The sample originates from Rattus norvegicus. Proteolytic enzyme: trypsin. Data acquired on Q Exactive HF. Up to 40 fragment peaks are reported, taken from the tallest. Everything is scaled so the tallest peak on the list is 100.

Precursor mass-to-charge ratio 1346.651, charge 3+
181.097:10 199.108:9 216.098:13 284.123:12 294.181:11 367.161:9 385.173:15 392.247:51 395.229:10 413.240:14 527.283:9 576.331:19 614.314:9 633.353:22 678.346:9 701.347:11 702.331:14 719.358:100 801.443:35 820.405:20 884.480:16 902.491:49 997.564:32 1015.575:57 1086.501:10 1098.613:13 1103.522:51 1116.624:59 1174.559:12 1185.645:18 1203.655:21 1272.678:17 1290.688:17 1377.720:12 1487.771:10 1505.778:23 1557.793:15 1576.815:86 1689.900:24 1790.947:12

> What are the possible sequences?
* (tmtpro)-SPSGPATLTSSSQALTETQTGQDWQAPDATPTLTNSS (very high)

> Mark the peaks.
int. TP-H2O (181.097), int. TP (199.108), int. SQ (216.098), int. APD (284.123), int. PDAT (385.173), b1 (392.247), int. TPTL (413.240), int. PTLTN (527.283), b3 (576.331), int. PTLTNS (614.314), b4 (633.353), y7-H2O (701.347), y7-NH3 (702.331), y7 (719.358), b6 (801.443), y8 (820.405), b7-H2O (884.480), b7 (902.491), b8-H2O (997.564), b8 (1015.575), y11-NH3 (1086.501), b9-H2O (1098.613), y11 (1103.522), b9 (1116.624), y12 (1174.559), b10-H2O (1185.645), b10 (1203.655), b11-H2O (1272.678), b11 (1290.688), b12 (1377.720), b13-H2O (1487.771), b13 (1505.778), b14 (1576.815), b15 (1689.900), b16 (1790.947)

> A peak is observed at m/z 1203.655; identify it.
The peak at m/z 1203.655 is the ion b10, which here means the first 10 residues (SPSGPATLTS), charge 1+.

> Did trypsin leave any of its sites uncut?
None.

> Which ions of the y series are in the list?
y7, y8, y11 and y12.